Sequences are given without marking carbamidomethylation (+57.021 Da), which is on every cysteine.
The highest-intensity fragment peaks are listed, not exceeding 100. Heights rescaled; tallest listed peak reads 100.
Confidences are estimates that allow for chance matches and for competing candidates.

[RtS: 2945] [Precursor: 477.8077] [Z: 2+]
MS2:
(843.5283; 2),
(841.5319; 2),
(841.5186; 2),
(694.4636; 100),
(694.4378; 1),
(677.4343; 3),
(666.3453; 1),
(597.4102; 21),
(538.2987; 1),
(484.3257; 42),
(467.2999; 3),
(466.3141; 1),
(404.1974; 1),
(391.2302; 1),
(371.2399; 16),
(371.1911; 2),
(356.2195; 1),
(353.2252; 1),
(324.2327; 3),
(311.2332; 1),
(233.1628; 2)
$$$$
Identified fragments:
m/z 371.24: y3+
m/z 484.33: y4+
m/z 597.41: y5+
m/z 694.46: y6+
m/z 841.53: y7+
m/z 466.31: y4-H2O+
m/z 467.30: y4-NH3+
m/z 677.43: y6-NH3+
m/z 233.16: a2+
Likeliest peptide: IFPILPVR (99%)
Chemical formula: C48H79N11O9
Precursor error: -5.6 ppm
Matched intensity: 92%
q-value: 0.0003
Residues whose order the peaks leave open: P6-R8

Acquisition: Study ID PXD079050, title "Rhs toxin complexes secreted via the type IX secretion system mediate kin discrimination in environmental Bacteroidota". Sample source (organism): Chryseobacterium nematophagum. Sample conditions: material: culture supernatant (secreted proteins); genotype: wild type; time: overnight culture; extract: TCA precipitation. Proteolytic enzyme: trypsin. The mass spectrometer used for acquisition was timsTOF HT.